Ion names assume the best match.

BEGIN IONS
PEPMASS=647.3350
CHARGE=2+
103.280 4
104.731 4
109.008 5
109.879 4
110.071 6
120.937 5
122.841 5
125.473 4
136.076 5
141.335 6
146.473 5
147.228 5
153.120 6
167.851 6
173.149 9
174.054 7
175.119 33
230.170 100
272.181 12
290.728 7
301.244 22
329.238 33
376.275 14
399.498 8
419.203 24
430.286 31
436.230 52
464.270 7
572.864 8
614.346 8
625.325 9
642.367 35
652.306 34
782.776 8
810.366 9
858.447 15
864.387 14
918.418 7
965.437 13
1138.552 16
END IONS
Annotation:
mz,ion
175.119,y1
436.230,y3
652.306,y5
864.387,y7
965.437,y8
329.238,b1
430.286,b2
642.367,b4
858.447,b6
419.203,y3-NH3
301.244,a1
230.170,tag ion
Peptide matches:
1. (+229.16)-VTPDTDW(+3.99)AR [high]
Modified residues: a TMT 6/10/11-plex tag on the N-terminus and oxidation to kynurenine on W7 | Elemental formula: C53[13C]4H89N14[15N]O19 | Monoisotopic mass: 1292.6564 Da | Precursor error: -0.7 ppm | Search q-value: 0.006

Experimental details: The sample analysed here came from Canis lupus familiaris. Sample details: strain: MDCK-II. Peptides were produced with trypsin as the protease. Spectra from Orbitrap Fusion Lumos.